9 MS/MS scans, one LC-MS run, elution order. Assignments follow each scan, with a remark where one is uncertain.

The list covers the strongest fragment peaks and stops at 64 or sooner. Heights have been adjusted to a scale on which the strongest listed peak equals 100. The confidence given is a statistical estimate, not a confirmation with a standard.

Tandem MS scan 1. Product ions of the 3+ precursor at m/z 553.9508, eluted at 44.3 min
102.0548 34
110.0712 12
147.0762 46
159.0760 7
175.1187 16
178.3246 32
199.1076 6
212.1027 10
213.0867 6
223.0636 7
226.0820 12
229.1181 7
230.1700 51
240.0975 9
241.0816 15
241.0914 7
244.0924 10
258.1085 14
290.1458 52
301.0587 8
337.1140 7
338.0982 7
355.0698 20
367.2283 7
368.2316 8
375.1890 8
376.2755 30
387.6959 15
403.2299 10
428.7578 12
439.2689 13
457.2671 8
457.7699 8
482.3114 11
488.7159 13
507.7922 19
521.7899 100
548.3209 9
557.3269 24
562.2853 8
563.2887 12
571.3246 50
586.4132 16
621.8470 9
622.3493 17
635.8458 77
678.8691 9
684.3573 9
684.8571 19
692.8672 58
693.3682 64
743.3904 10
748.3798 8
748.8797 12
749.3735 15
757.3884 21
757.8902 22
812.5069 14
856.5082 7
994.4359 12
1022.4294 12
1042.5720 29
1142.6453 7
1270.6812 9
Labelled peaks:
y1 +Q	147.0762
b5	856.5082
b5++	428.7578
b6++ +G	457.2671
b7 +E	1042.5720
b7++	521.7899
b8++ +V	571.3246
b9 +E	1270.6812
b9++	635.8458
b10++ +N	692.8672
b11++ +E	757.3884
y2-H2O	258.1085
b10-NH3++	684.3573
b11-H2O++	748.3798
b11-NH3++	748.8797
E immonium	102.0548
tag ion	230.1700
b6++ isotope	457.7699
b10++ isotope	693.3682
b11++ isotope	757.8902
Proposed peptides:
#1 (+229.16)-VRELEGEVENEQ (very strong, 99%)
PTMs: a TMT 6/10/11-plex tag on the N-terminus
Calculated monoisotopic mass: 1658.8314 Da
Intensity explained: 53%
Cleavages seen: 7 of 11

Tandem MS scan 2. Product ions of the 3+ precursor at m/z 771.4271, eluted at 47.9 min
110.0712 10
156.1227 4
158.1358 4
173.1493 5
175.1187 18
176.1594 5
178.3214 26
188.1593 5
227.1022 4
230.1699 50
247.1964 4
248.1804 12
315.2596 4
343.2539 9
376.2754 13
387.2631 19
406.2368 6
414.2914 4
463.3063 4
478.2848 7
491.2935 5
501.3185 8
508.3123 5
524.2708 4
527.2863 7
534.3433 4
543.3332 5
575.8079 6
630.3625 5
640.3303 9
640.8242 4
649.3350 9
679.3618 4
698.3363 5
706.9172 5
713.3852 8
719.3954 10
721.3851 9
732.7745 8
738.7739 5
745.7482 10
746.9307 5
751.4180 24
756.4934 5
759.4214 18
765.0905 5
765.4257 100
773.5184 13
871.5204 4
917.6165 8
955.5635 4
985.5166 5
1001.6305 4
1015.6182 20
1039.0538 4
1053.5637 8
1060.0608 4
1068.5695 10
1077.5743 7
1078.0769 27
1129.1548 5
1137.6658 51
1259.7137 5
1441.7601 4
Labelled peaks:
y1 +R	175.1187
y4 +QLK(+229.16)	773.5184
y4++	387.2631
y6 +ID	1001.6305
y6++	501.3185
y8++ +E(+37.95)E	649.3350
y12++	985.5166
b1 +(+229.16)-I	343.2539
b2 +A	414.2914
b3 +E	543.3332
b5 +K(+229.16)D	1015.6182
b5++	508.3123
y4-NH3	756.4934
y5-NH3	871.5204
y8-H2O++	640.3303
y8-NH3++	640.8242
y9-NH3++	698.3363
a1	315.2596
precursor-H2O+++	765.4257
tag ion	230.1699
Proposed peptides:
#1 (+229.16)-IAEK(+229.16)DEEIDQLK(+229.16)R + a calcium ion in place of two protons (+37.947 Da) (site open) (strong, 90%)

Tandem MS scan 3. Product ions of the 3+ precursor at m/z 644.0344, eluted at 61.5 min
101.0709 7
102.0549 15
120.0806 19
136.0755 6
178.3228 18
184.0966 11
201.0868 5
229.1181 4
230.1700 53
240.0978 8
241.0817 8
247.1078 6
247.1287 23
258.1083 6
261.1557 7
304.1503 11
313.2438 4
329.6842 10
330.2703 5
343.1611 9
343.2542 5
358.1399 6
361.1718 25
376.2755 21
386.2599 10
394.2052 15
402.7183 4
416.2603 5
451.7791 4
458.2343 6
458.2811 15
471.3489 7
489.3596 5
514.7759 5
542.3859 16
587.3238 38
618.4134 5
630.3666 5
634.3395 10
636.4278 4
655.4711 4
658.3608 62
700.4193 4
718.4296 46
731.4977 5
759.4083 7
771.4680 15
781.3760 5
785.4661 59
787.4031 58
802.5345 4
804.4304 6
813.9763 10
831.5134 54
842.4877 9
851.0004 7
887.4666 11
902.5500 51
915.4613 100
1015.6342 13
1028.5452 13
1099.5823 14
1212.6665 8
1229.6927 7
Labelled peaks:
y1 +K(+229.16)	376.2755
y4 +K(+100.02)GG	718.4296
y5 +L	831.5134
y5++	416.2603
y6 +A	902.5500
y6++	451.7791
y7 +L	1015.6342
b1 +(+229.16)-L	343.2542
b2 +D	458.2811
b3 +E	587.3238
b4 +A	658.3608
b5 +E	787.4031
b6 +Q	915.4613
b7 +L	1028.5452
b8 +A	1099.5823
b9 +L	1212.6665
y4-H2O	700.4193
a4	630.3666
a5	759.4083
a6	887.4666
int EA	201.0868
int EQ-H2O	240.0978
int EQ	258.1083
int K(+100.02)GG	343.1611
Q immonium	101.0709
E immonium	102.0549
tag ion	230.1700
Proposed peptides:
#1 (+229.16)-LDEAEQLALK(+100.02)GGK(+229.16) (weak, 45%)
#2 (+229.16)-LDEAEQIALK(+100.02)GGK(+229.16) (weak, 45%)

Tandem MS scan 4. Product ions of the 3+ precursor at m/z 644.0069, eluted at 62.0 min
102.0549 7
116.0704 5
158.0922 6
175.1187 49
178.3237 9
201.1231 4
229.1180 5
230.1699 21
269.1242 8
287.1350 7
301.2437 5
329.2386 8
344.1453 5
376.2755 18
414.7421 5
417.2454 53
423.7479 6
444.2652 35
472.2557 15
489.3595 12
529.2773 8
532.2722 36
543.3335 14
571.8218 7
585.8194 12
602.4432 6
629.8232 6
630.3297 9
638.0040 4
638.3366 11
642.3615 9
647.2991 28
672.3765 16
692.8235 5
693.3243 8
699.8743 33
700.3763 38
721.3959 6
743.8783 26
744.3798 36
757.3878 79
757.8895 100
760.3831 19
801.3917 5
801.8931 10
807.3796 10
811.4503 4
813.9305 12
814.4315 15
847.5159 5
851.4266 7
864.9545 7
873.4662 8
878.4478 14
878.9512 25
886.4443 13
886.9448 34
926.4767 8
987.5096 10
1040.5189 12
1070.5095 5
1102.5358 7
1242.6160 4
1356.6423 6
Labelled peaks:
y1 +R	175.1187
y3 +LQ(+0.98)	417.2454
y4 +D	532.2722
y5 +D	647.2991
y6 +I	760.3831
y7 +L	873.4662
y8 +N	987.5096
y9 +D	1102.5358
y10++ +R	629.8232
y12++ +VE	743.8783
y13++ +D	801.3917
b1 +(+229.16)-V	329.2386
b2 +D	444.2652
b3 +V	543.3335
b4 +E	672.3765
b5++ +R	414.7421
b6++ +D	472.2557
b7++ +N	529.2773
b8++ +L	585.8194
b9++ +I	642.3615
b10++ +D	699.8743
b11++ +D	757.3878
b12++ +L	813.9305
b13++ +Q(+0.98)	878.4478
y1-NH3	158.0922
y2-NH3	287.1350
b5-NH3	811.4503
b6-NH3	926.4767
b7-NH3	1040.5189
a1	301.2437
precursor-H2O+++	638.0040
precursor-NH3+++	638.3366
int VE-CO	201.1231
int VE	229.1180
int DVE	344.1453
E immonium	102.0549
tag ion	230.1699
y10++ isotope	630.3297
b10++ isotope	700.3763
y12++ isotope	744.3798
b11++ isotope	757.8895
b12++ isotope	814.4315
b13++ isotope	878.9512
Proposed peptides:
#1 (+229.16)-VDVERDNLIDDLQ(+0.98)R (very strong, 99%)
PTMs: a TMT 6/10/11-plex tag on the N-terminus and deamidation on Q13
Calculated monoisotopic mass: 1929.0006 Da
Intensity explained: 81%
Cleavages seen: 13 of 13
From protein: Desmin (Des, P31001)

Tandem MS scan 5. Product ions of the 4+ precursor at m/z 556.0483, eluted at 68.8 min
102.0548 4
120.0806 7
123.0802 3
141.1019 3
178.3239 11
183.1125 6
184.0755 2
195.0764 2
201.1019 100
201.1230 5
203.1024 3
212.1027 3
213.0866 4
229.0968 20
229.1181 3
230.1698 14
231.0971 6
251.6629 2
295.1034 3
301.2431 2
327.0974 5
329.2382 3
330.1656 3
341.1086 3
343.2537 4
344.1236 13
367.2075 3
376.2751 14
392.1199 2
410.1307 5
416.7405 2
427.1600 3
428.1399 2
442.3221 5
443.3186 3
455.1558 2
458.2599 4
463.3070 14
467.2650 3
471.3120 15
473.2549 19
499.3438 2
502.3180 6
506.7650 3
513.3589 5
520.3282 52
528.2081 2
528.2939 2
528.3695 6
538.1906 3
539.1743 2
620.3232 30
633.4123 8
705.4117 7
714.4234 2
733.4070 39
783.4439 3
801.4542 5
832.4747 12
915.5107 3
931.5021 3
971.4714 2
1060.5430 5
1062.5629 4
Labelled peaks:
y1 +K(+229.16)	376.2751
y2 +S	463.3070
y3 +G	520.3282
y4 +L	633.4123
y8	931.5021
y9 +E	1060.5430
b3 +(+229.16)-GAD	473.2549
b4 +F	620.3232
b5 +L	733.4070
b6 +V	832.4747
b8 +TE	1062.5629
y3-H2O	502.3180
y3-H2O++	251.6629
b7-H2O	915.5107
a5	705.4117
int VT-H2O	183.1125
int VT	201.1230
int TE-CO	203.1024
int TE-H2O	213.0866
int EV	229.1181
int TE	231.0971
int VTE	330.1656
int EN(-17.03)GG	341.1086
E immonium	102.0548
F immonium	120.0806
tag ion	230.1698
Proposed peptides:
#1 (+229.16)-GADFLVTEVEN(-17.03)GGSLGSK(+229.16) (moderate, 70%)

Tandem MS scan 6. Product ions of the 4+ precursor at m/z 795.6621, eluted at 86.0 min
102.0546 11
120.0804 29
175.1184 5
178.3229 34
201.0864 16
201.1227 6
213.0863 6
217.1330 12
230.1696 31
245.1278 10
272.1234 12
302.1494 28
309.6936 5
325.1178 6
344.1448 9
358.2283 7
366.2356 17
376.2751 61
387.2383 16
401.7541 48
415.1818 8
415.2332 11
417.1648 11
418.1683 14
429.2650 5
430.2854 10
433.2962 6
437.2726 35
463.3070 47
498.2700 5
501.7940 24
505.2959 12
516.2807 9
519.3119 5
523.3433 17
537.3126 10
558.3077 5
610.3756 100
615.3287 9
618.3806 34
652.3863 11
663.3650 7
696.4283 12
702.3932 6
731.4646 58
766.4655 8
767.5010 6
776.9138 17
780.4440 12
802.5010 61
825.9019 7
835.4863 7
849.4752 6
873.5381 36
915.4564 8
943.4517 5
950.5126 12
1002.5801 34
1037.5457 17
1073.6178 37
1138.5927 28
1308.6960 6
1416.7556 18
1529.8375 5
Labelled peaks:
y1 +K(+229.16)	376.2751
y2 +S	463.3070
y3 +F	610.3756
y5 +GV	766.4655
y13++	825.9019
b1 +(+229.16)-Q	358.2283
b2 +F	505.2959
b3 +L	618.3806
b4 +L	731.4646
b5 +A	802.5010
b6 +A	873.5381
b7 +E	1002.5801
b8 +A	1073.6178
b11 +IDD	1416.7556
b12 +I	1529.8375
y6-H3PO4	835.4863
y6-H2O	915.4564
y7-H3PO4	950.5126
y8-H3PO4	1037.5457
y9-H3PO4	1138.5927
y11-H3PO4	1308.6960
y13-H3PO4++	776.9138
int AE	201.0864
int PF-CO	217.1330
int PF	245.1278
int AAE	272.1234
int PFG	302.1494
int IDD	344.1448
int AIDD	415.1818
int IPFG	415.2332
int PFGIT	516.2807
E immonium	102.0546
F immonium	120.0804
tag ion	230.1696
Proposed peptides:
#1 (+229.16)-QFLLAAEAIDDIPFGITSN(+0.98)S(+79.97)GVFSK(+229.16) (strong, 90%)
PTMs: a TMT 6/10/11-plex tag on the N-terminus, deamidation on N19, phosphorylation on S20 and a TMT 6/10/11-plex tag on K25
Calculated monoisotopic mass: 3178.6245 Da
Intensity explained: 69%
Cleavages seen: 14 of 24
From protein: Protein disulfide-isomerase (P4hb, P09103)

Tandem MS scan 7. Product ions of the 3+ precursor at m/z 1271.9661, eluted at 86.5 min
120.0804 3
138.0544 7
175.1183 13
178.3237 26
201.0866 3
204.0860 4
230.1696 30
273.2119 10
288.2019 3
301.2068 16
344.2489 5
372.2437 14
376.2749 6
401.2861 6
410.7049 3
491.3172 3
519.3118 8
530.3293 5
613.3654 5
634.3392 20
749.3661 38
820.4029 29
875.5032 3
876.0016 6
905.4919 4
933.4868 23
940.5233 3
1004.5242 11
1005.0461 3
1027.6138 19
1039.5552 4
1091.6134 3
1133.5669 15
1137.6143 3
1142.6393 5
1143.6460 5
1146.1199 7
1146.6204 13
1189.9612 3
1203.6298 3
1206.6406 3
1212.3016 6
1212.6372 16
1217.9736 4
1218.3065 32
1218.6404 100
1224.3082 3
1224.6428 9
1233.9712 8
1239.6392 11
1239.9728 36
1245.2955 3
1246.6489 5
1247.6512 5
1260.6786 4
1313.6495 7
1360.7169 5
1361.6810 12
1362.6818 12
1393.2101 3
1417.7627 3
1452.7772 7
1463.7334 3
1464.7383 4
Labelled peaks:
y1 +R	175.1183
y2 +L	288.2019
y3 +L	401.2861
y4 +Q(+0.98)	530.3293
y9	1091.6134
y10 +D	1206.6406
b1 +(+229.16)-A	301.2068
b2 +A	372.2437
b3 +F	519.3118
b4 +D	634.3392
b5 +D	749.3661
b6 +A	820.4029
b7 +I	933.4868
b8 +A	1004.5242
b9 +E	1133.5669
b10 +L	1246.6489
b11 +D	1361.6810
y5-CH4SO	613.3654
y9-CH4SO	1027.6138
y10-CH4SO	1142.6393
b23-H3PO4++	1463.7334
a1	273.2119
a2	344.2489
a3	491.3172
a7	905.4919
F immonium	120.0804
tag ion	230.1696
y10-CH4SO isotope	1143.6460
b10 isotope	1247.6512
b11 isotope	1362.6818
Proposed peptides:
#1 (+229.16)-AAFDDAIAELDTLS(+79.97)EESYK(+229.16)DSTLIM(+15.99)Q(+0.98)LLR (strong, 90%)
PTMs: a TMT 6/10/11-plex tag on the N-terminus, phosphorylation on S14, a TMT 6/10/11-plex tag on K19, oxidation on M25 and deamidation on Q26
Calculated monoisotopic mass: 3812.8725 Da
Intensity explained: 48%
Cleavages seen: 17 of 28
From protein: 14-3-3 protein epsilon (Ywhae, P62259)

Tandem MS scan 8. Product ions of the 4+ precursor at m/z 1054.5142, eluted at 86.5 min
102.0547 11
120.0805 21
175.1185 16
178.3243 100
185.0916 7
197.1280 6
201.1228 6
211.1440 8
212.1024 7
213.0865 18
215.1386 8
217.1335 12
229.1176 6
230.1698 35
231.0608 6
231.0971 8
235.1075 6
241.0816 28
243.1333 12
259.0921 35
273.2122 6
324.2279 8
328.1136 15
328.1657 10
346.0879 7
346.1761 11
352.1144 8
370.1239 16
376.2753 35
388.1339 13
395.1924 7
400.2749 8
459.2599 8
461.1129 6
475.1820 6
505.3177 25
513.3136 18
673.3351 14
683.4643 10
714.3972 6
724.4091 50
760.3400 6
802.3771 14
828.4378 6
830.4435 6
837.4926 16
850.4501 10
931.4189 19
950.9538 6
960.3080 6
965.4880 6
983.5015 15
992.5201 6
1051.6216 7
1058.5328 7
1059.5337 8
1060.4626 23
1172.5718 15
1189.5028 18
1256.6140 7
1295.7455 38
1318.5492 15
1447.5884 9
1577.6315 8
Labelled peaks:
y1 +R	175.1185
y5	513.3136
y7 +PN	724.4091
y8 +I	837.4926
y10 +TI	1051.6216
y12 +PF	1295.7455
b4	673.3351
b5 +E	802.3771
b6 +E	931.4189
b7 +E	1060.4626
b8 +E	1189.5028
b9 +E	1318.5492
b10 +E	1447.5884
int LLP	324.2279
int PFT-H2O	328.1657
int PFT	346.1761
int EEE-H2O	370.1239
int EEE	388.1339
int LPFT	459.2599
E immonium	102.0547
F immonium	120.0805
tag ion	230.1698
Proposed peptides:
#1 (+229.16)-QGEEEEEEEEEEEEEILEENLLPFTIIPNPLAGR at M+3 (moderate, 80%)
#2 (+229.16)-QGEEEEEEEEEEEEEILEEN(+0.98)LLPFTIIPNPLAGR at M+2 (very weak, 5%)
From protein: Histidine-rich calcium-binding protein (Hrc, Q9WVE4)

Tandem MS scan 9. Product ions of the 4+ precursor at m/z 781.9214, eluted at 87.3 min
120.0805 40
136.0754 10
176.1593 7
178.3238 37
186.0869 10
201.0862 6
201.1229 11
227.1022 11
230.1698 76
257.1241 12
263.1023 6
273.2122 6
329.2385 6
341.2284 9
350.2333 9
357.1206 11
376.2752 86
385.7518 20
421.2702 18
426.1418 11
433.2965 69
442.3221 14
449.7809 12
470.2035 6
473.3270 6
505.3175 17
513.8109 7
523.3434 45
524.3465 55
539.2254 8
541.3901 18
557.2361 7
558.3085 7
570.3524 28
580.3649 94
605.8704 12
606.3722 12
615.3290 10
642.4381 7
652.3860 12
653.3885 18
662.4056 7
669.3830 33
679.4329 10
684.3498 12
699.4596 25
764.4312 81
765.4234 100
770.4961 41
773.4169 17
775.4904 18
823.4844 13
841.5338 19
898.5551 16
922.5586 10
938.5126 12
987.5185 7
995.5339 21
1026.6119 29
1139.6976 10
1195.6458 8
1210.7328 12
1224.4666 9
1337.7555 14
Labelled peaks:
y1 +K(+229.16)	376.2752
y2 +G	433.2965
y3 +F	580.3649
y4 +V	679.4329
y6 +GS	823.4844
y7 +N(+0.98)	938.5126
y8 +G	995.5339
y10 +SI	1195.6458
b1 +(+229.16)-V	329.2385
b2 +L	442.3221
b3 +V	541.3901
b4 +T	642.4381
b5 +G	699.4596
b6 +A	770.4961
b7 +A	841.5338
b8 +G	898.5551
b9 +Q	1026.6119
b10 +I	1139.6976
b11 +A	1210.7328
y4-NH3	662.4056
int GQ	186.0869
int VT	201.1229
int AGQ	257.1241
int Y(+79.97)SLL	557.2361
F immonium	120.0805
Y immonium	136.0754
tag ion	230.1698
Proposed peptides:
#1 (+229.16)-VLVTGAAGQIAY(+79.97)SLLYSIGN(+0.98)GSVFGK(+229.16) (strong, 90%)
PTMs: a TMT 6/10/11-plex tag on the N-terminus, phosphorylation on Y12, deamidation on N20 and a TMT 6/10/11-plex tag on K26
Calculated monoisotopic mass: 3123.6663 Da
Intensity explained: 49%
Cleavages seen: 19 of 25
From protein: Malate dehydrogenase, cytoplasmic (Mdh1, P14152)

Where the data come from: Source species: Mus musculus. The sample: strain: C57BL/6J; material: quadriceps muscle; extract: TiO2 phosphopeptide enrichment (acetyl-lysine flow-through); sex: female; mixed groups: young, aged, aged + Corylin, pooled reference. Cleavage enzyme: trypsin. The instrument in this experiment was Orbitrap Fusion Lumos.